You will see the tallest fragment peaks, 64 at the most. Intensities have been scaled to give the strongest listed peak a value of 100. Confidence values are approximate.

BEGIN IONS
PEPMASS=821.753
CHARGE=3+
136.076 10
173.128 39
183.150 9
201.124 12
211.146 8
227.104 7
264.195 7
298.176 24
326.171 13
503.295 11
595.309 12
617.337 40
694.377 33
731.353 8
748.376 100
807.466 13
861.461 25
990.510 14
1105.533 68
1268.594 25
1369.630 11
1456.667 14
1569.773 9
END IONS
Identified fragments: {"748.376": "y6", "1105.533": "y9", "617.337": "y5", "173.128": "a2", "1268.594": "y10", "861.461": "y7", "298.176": "b3", "990.510": "y8", "1456.667": "y12", "326.171": "int(PEV)", "595.309": "int(PISAPE)", "201.124": "b2", "503.295": "y4", "1369.630": "y11", "136.076": "imm(Y)", "183.150": "int(PI-CO)", "1569.773": "y13", "731.353": "y6-NH3", "211.146": "int(PI)", "227.104": "int(PE)"}
Top hit: TVPISAPEVLSTYDEIMNTNLR (almost certain, 99%)
PTMs: none; Calculated monoisotopic mass: 2462.2363 Da; Share of listed intensity explained: 90%; Taxon: Trichoplusia ni; Neutral mass: 2462.237 Da; Order not fixed by the main ion series: T1-V2, I4-V9, T19-R22

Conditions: Organisms in this study: Spodoptera frugiperda and Trichoplusia ni. Sample conditions: strain: High Five; material: cells; extract: tryptic peptides, high pH reversed-phase prefractionated; method: MaxQuant Andromeda peak list, HCD FTMS. The digesting enzyme was trypsin. Note that fragments of known charge are reported as if singly charged.